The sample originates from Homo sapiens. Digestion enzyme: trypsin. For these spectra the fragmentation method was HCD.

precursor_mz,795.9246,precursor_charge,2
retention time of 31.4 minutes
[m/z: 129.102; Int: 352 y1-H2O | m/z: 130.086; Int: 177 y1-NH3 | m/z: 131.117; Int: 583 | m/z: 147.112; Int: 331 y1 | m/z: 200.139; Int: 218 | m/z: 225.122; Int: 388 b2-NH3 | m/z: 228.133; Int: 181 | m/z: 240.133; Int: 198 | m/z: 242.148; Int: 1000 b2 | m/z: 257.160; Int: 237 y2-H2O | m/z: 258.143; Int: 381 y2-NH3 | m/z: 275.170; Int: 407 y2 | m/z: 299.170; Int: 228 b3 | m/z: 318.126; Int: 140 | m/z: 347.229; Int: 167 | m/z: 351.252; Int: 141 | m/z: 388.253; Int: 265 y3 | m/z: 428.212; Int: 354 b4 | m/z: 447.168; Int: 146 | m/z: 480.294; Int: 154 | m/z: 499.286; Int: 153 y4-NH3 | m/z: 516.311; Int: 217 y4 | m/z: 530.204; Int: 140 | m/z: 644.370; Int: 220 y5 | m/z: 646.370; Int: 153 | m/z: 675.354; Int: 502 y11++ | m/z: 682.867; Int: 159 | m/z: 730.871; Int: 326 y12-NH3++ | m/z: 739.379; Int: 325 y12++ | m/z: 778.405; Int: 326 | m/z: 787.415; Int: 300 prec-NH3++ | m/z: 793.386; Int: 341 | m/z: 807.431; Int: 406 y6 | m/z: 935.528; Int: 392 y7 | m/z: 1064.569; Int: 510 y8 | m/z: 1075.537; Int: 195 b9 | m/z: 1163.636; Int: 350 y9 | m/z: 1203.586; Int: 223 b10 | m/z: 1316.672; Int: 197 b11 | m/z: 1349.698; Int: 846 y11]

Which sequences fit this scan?
LQGEVEKYQQLQK
Probability correct: 99%

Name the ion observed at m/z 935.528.
The ion y7 accounts for m/z 935.528: the last 7 residues (KYQQLQK), charge 1+.

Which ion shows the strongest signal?
The ion b2 accounts for m/z 242.148: the first 2 residues (LQ), charge 1+.